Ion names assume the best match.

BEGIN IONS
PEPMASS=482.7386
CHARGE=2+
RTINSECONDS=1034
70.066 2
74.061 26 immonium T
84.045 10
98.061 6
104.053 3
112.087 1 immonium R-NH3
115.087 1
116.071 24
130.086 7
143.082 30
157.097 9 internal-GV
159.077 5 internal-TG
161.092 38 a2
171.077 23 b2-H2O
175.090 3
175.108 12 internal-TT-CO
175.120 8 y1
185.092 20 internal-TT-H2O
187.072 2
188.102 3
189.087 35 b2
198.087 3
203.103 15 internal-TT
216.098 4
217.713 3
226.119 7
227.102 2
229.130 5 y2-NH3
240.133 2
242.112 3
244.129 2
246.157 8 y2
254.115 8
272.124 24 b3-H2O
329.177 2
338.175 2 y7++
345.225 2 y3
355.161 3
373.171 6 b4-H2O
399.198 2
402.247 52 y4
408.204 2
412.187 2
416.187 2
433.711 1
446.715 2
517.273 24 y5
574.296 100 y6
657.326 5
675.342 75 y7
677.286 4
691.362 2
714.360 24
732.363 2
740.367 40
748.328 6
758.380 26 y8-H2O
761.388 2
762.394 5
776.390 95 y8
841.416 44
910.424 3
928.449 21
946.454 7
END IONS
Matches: {"STTTGDGVAR": 0.99}
Theoretical neutral mass: 963.4621 Da
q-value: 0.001
Order not shown by the fragments: S1-T2

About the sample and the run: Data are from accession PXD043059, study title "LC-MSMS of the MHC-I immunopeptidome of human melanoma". Source organism: Homo sapiens. Experimental condition: extract: MHC class I immunoprecipitated peptides. A protease was not used on the sample before the peptides were measured. Measured on orbitrap.